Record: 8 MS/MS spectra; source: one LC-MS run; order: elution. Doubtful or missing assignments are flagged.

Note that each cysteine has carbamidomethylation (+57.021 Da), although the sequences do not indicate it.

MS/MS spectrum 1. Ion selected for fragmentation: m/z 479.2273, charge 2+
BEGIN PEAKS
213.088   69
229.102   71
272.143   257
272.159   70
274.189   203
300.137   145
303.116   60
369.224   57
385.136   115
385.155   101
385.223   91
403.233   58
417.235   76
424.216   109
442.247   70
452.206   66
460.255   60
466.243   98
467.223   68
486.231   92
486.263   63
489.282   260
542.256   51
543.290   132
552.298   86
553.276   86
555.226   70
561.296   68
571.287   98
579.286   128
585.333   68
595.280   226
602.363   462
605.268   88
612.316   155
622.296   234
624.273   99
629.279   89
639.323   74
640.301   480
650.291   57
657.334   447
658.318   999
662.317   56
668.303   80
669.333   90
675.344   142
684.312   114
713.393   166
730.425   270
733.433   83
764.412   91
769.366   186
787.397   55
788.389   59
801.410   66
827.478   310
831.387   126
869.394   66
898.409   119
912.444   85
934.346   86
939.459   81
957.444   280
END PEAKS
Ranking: no reliable match

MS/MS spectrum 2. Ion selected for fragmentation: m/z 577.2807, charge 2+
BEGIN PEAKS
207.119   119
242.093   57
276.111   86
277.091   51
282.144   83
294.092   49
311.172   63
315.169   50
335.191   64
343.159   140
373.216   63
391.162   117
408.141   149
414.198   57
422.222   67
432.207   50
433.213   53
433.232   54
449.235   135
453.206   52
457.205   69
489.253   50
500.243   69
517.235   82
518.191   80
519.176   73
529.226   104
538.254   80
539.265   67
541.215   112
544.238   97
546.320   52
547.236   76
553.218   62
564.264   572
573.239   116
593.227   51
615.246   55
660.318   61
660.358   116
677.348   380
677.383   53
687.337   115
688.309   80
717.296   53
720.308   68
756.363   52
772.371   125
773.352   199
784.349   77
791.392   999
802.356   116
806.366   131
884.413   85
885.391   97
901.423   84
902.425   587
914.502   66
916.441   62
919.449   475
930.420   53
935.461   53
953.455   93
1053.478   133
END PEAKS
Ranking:
1. SFQNLDNSTK: confident
Elemental formula: C48H76N14O19
Explained intensity: 46%
Backbone bonds with an ion: 6 of 9
Taxon: Plasmodium berghei
Residues the ladder does not order: S1-F2, S8-K10
Fragment assignments:
BEGIN PEAKS
207.119   119 [?]
242.093   57 [?]
276.111   86 [?]
277.091   51 [?]
282.144   83 [?]
294.092   49 [?]
311.172   63 [?]
315.169   50 [?]
335.191   64 [y3+]
343.159   140 [internal-NLD]
373.216   63 [?]
391.162   117 [?]
408.141   149 [?]
414.198   57 [?]
422.222   67 [?]
432.207   50 [y4-NH3+]
433.213   53 [?]
433.232   54 [?]
449.235   135 [y4+]
453.206   52 [?]
457.205   69 [internal-NLDN]
489.253   50 [?]
500.243   69 [?]
517.235   82 [?]
518.191   80 [?]
519.176   73 [?]
529.226   104 [?]
538.254   80 [?]
539.265   67 [?]
541.215   112 [?]
544.238   97 [?]
546.320   52 [?]
547.236   76 [y5-NH3+]
553.218   62 [?]
564.264   572 [y5+]
573.239   116 [?]
593.227   51 [?]
615.246   55 [?]
660.318   61 [y6-NH3+]
660.358   116 [?]
677.348   380 [y6+]
677.383   53 [?]
687.337   115 [?]
688.309   80 [?]
717.296   53 [?]
720.308   68 [?]
756.363   52 [?]
772.371   125 [?]
773.352   199 [?]
784.349   77 [?]
791.392   999 [y7+]
802.356   116 [?]
806.366   131 [?]
884.413   85 [?]
885.391   97 [?]
901.423   84 [?]
902.425   587 [y8-NH3+]
914.502   66 [?]
916.441   62 [?]
919.449   475 [y8+]
930.420   53 [?]
935.461   53 [?]
953.455   93 [?]
1053.478   133 [?]
END PEAKS

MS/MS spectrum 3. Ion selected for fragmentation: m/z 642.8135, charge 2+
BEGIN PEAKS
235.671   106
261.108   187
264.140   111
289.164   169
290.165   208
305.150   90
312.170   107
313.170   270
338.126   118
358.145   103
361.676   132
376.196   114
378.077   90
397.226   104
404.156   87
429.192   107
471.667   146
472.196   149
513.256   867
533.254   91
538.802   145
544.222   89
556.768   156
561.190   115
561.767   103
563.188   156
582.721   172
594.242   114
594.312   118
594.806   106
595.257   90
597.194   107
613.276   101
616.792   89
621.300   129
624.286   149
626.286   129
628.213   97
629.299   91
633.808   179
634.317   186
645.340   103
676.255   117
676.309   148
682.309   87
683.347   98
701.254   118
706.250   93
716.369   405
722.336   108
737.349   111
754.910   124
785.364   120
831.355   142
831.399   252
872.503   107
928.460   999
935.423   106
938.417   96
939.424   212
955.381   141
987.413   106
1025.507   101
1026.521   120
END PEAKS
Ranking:
1. TASPPDALQDNR: confident
Elemental formula: C52H85N17O21
Explained intensity: 32%
Backbone bonds with an ion: 7 of 11
Residues the ladder does not order: T1-A2, L8-D10, N11-R12
Fragment assignments:
BEGIN PEAKS
235.671   106 [?]
261.108   187 [?]
264.140   111 [?]
289.164   169 [y2+]
290.165   208 [?]
305.150   90 [?]
312.170   107 [?]
313.170   270 [?]
338.126   118 [?]
358.145   103 [?]
361.676   132 [?]
376.196   114 [?]
378.077   90 [?]
397.226   104 [?]
404.156   87 [?]
429.192   107 [?]
471.667   146 [?]
472.196   149 [?]
513.256   867 [y9++]
533.254   91 [?]
538.802   145 [?]
544.222   89 [?]
556.768   156 [y10++]
561.190   115 [?]
561.767   103 [?]
563.188   156 [?]
582.721   172 [?]
594.242   114 [?]
594.312   118 [?]
594.806   106 [?]
595.257   90 [?]
597.194   107 [?]
613.276   101 [?]
616.792   89 [?]
621.300   129 [?]
624.286   149 [?]
626.286   129 [?]
628.213   97 [?]
629.299   91 [?]
633.808   179 [parent-H2O++]
634.317   186 [?]
645.340   103 [y5+]
676.255   117 [?]
676.309   148 [?]
682.309   87 [?]
683.347   98 [?]
701.254   118 [?]
706.250   93 [?]
716.369   405 [y6+]
722.336   108 [?]
737.349   111 [?]
754.910   124 [?]
785.364   120 [?]
831.355   142 [?]
831.399   252 [y7+]
872.503   107 [?]
928.460   999 [y8+]
935.423   106 [?]
938.417   96 [?]
939.424   212 [?]
955.381   141 [?]
987.413   106 [?]
1025.507   101 [y9+]
1026.521   120 [?]
END PEAKS

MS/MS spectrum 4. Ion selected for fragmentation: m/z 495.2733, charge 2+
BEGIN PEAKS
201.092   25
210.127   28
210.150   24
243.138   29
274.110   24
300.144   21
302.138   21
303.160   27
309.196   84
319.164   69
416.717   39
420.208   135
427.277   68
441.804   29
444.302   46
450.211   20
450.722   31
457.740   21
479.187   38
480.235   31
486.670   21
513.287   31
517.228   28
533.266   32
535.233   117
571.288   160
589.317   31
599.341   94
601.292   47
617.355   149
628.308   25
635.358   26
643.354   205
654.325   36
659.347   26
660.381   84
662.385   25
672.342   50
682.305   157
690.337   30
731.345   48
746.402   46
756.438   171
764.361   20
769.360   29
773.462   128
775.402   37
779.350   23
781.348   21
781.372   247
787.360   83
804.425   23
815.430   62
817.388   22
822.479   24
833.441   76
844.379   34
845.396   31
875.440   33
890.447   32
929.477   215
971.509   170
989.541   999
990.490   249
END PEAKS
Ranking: unidentified

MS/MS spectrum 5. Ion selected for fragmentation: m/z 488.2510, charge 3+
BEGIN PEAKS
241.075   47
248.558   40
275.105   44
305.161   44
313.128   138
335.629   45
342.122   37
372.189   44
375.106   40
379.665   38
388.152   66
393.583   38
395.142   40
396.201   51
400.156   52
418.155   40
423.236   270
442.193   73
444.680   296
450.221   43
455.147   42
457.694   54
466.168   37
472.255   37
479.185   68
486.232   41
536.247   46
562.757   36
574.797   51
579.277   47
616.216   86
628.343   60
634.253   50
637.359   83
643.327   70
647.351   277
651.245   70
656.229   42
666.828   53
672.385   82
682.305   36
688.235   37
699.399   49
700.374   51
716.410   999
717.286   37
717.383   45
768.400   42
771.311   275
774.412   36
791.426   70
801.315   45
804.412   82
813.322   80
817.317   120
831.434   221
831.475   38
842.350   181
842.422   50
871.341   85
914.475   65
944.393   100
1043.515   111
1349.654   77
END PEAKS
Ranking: unassigned

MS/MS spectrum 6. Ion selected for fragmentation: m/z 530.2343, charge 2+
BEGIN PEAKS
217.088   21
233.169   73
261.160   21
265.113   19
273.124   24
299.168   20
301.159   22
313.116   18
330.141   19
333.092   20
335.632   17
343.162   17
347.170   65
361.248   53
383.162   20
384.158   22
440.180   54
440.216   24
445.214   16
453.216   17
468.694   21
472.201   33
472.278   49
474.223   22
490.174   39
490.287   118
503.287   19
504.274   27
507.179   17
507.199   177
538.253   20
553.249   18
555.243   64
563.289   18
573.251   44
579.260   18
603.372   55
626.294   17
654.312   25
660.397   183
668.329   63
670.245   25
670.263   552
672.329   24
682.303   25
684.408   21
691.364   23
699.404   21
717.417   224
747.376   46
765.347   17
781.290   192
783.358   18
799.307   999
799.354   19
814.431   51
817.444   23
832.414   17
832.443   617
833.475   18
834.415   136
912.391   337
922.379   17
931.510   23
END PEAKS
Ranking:
1. FLEYCGDR: probable
Elemental formula: C46H66N12O15S
Explained intensity: 48%
Backbone bonds with an ion: 5 of 7
Residues the ladder does not order: G6-R8
Fragment assignments:
BEGIN PEAKS
217.088   21 [?]
233.169   73 [?]
261.160   21 [b2+]
265.113   19 [?]
273.124   24 [?]
299.168   20 [?]
301.159   22 [?]
313.116   18 [?]
330.141   19 [y3-NH3+]
333.092   20 [?]
335.632   17 [y5++]
343.162   17 [?]
347.170   65 [y3+]
361.248   53 [?]
383.162   20 [?]
384.158   22 [?]
440.180   54 [?]
440.216   24 [?]
445.214   16 [?]
453.216   17 [?]
468.694   21 [?]
472.201   33 [?]
472.278   49 [?]
474.223   22 [?]
490.174   39 [y4-NH3+]
490.287   118 [?]
503.287   19 [?]
504.274   27 [?]
507.179   17 [?]
507.199   177 [y4+]
538.253   20 [?]
553.249   18 [?]
555.243   64 [?]
563.289   18 [?]
573.251   44 [?]
579.260   18 [?]
603.372   55 [?]
626.294   17 [?]
654.312   25 [?]
660.397   183 [?]
668.329   63 [?]
670.245   25 [?]
670.263   552 [y5+]
672.329   24 [?]
682.303   25 [?]
684.408   21 [?]
691.364   23 [?]
699.404   21 [?]
717.417   224 [?]
747.376   46 [?]
765.347   17 [?]
781.290   192 [y6-H2O+]
783.358   18 [?]
799.307   999 [y6+]
799.354   19 [?]
814.431   51 [?]
817.444   23 [?]
832.414   17 [?]
832.443   617 [?]
833.475   18 [?]
834.415   136 [?]
912.391   337 [y7+]
922.379   17 [?]
931.510   23 [?]
END PEAKS
Likely interfering peptide: EVDGGLETIK (2+), giving 361.248 y3+ | 490.287 y4+ | 603.372 y5+ | 660.397 y6+ | 717.417 y7+ | 832.443 y8+ | 931.510 y9+

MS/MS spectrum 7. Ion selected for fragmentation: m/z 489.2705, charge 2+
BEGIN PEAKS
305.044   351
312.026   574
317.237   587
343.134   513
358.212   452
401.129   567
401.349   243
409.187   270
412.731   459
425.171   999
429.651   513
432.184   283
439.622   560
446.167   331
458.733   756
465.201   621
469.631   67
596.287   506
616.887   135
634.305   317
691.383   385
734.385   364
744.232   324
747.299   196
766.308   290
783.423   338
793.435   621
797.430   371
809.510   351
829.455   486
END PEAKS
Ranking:
1. ETYLINPK: unlikely
Fragment assignments:
BEGIN PEAKS
305.044   351 [?]
312.026   574 [?]
317.237   587 [?]
343.134   513 [?]
358.212   452 [y3+]
401.129   567 [?]
401.349   243 [?]
409.187   270 [?]
412.731   459 [?]
425.171   999 [?]
429.651   513 [?]
432.184   283 [?]
439.622   560 [?]
446.167   331 [?]
458.733   756 [?]
465.201   621 [?]
469.631   67 [?]
596.287   506 [?]
616.887   135 [?]
634.305   317 [?]
691.383   385 [?]
734.385   364 [b6+]
744.232   324 [?]
747.299   196 [?]
766.308   290 [?]
783.423   338 [?]
793.435   621 [?]
797.430   371 [?]
809.510   351 [?]
829.455   486 [?]
END PEAKS

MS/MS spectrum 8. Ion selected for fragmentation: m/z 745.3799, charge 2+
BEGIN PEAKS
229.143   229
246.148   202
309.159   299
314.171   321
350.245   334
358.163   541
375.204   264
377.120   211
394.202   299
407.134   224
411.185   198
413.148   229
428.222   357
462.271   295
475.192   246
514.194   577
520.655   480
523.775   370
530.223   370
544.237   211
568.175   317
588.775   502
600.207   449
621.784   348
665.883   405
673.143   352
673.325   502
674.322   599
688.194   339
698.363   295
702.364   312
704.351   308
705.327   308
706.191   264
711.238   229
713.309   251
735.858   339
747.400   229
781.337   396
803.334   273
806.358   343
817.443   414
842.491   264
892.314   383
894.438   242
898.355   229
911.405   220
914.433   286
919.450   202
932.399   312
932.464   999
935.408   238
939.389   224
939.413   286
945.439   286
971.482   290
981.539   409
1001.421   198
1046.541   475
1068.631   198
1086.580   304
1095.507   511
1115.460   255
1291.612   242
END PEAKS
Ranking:
1. VVDMIDIEDIAEK: probable
Elemental formula: C64H108N14O24S
Explained intensity: 13%
Backbone bonds with an ion: 5 of 12
Residues the ladder does not order: M4-I5, E8-K13
Fragment assignments:
BEGIN PEAKS
229.143   229 [?]
246.148   202 [?]
309.159   299 [?]
314.171   321 [b3+]
350.245   334 [?]
358.163   541 [?]
375.204   264 [?]
377.120   211 [?]
394.202   299 [?]
407.134   224 [?]
411.185   198 [?]
413.148   229 [?]
428.222   357 [?]
462.271   295 [?]
475.192   246 [?]
514.194   577 [?]
520.655   480 [?]
523.775   370 [?]
530.223   370 [?]
544.237   211 [?]
568.175   317 [?]
588.775   502 [?]
600.207   449 [?]
621.784   348 [?]
665.883   405 [?]
673.143   352 [?]
673.325   502 [b6+]
674.322   599 [?]
688.194   339 [?]
698.363   295 [?]
702.364   312 [?]
704.351   308 [y6+]
705.327   308 [?]
706.191   264 [?]
711.238   229 [?]
713.309   251 [?]
735.858   339 [?]
747.400   229 [?]
781.337   396 [?]
803.334   273 [?]
806.358   343 [?]
817.443   414 [y7+]
842.491   264 [?]
892.314   383 [?]
894.438   242 [?]
898.355   229 [?]
911.405   220 [?]
914.433   286 [?]
919.450   202 [?]
932.399   312 [?]
932.464   999 [y8+]
935.408   238 [?]
939.389   224 [?]
939.413   286 [?]
945.439   286 [?]
971.482   290 [?]
981.539   409 [?]
1001.421   198 [?]
1046.541   475 [?]
1068.631   198 [?]
1086.580   304 [?]
1095.507   511 [?]
1115.460   255 [?]
1291.612   242 [y11+]
END PEAKS

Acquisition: The peptides result from digestion with trypsin. Analysis was carried out on timsTOF Pro.